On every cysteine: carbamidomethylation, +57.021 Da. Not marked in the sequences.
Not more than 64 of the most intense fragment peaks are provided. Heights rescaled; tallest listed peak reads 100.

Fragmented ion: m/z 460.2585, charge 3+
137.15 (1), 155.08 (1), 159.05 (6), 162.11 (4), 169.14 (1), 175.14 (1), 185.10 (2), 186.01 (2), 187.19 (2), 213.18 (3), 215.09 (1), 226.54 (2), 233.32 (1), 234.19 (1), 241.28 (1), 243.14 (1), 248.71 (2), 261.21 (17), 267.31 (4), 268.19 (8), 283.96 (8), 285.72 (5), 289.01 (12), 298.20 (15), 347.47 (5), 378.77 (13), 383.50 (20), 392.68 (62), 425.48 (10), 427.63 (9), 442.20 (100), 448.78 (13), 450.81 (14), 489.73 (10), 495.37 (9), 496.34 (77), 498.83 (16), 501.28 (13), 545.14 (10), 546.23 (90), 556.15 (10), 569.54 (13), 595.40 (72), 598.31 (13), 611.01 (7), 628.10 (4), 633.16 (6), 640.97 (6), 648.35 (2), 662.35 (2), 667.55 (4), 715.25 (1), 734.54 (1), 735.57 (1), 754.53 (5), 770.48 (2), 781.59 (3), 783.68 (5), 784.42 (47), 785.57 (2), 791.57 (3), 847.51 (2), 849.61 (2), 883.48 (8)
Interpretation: LHYSPWVIDIK[+8.0142]
Match confidence: 99%
Mods: a heavy SILAC label on K11
Chemical formula: C61[13C]6H99N13[15N]2O16
Intensity explained: 58%
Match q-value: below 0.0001
Taxon: Staphylococcus aureus
Observed mass: 1377.754 Da
Stretches of unproven order: L1-S4, I10-K11
Labelled peaks: [(159.05, "immonium W"), (248.71, "y4^2"), (268.19, "y2"), (298.20, "y5^2"), (392.68, "b6^2"), (442.20, "b7^2"), (489.73, "b8-H2O^2"), (496.34, "y4"), (498.83, "b8^2"), (501.28, "b4"), (556.15, "b9^2 or y9-H2O^2"), (595.40, "y5"), (598.31, "b5"), (781.59, "y6"), (784.42, "b6"), (785.57, "b6+i"), (883.48, "b7")]

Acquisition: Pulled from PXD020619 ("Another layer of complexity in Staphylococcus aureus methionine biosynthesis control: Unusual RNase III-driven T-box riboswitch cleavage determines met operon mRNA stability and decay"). Origin (species): Staphylococcus aureus subsp. aureus str. Newman. Experimental condition: strain: Newman; material: cells; medium: chemically defined medium without methionine; treatment: methionine addition after methionine deprivation; dose: 10 mM methionine. The digesting enzyme was trypsin. Low-resolution MS/MS; allow 0.5 m/z on fragment masses.